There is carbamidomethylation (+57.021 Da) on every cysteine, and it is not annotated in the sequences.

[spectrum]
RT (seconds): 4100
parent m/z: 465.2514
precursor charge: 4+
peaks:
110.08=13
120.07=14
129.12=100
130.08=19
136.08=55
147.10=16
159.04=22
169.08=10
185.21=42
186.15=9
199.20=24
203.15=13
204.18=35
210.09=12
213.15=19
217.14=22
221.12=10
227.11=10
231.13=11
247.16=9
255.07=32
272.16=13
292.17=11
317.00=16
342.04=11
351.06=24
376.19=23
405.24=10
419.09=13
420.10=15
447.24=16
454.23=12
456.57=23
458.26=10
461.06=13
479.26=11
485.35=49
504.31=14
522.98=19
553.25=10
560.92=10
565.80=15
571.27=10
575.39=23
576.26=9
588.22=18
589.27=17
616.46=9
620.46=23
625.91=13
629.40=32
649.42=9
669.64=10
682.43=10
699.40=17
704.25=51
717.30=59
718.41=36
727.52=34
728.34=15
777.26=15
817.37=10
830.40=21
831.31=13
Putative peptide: YKLPVHTEISWKGDGK
Conf.: very strong, 99%
Competing matches: none
Calculated monoisotopic mass: 1856.9785 Da
Precursor error: -1.1 ppm
Explained intensity: 32%
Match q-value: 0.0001
Source protein: Gem-associated protein 5 (Gemin5, Q8BX17)
Location: 534-549
Measured neutral mass: 1856.976 Da
Annotation: 147.10 y1, 204.18 y2, 376.19 y4, 504.31 y5, 777.26 y7, 560.92 y10^2, 629.40 y11^2, 727.52 y13^2, 292.17 b2, 405.24 b3, 203.15 b3^2, 129.12 y1-H2O, 461.06 precursor-H2O^4, 110.08 H immonium, 136.08 Y immonium, 159.04 W immonium

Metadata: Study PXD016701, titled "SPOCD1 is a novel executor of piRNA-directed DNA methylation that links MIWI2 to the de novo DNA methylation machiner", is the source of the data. Material from Mus musculus was analysed. The sample: material: foetal testis; time: embryonic day 16.5; genotype: Spocd1 HA-tagged (Spocd1HA/+); treatment: benzonase; extract: anti-HA immunoprecipitation. Protease for the digest: trypsin. Fragmentation: HCD; instrument: Orbitrap Fusion Lumos. Low-resolution MS/MS; allow 0.5 m/z on fragment masses.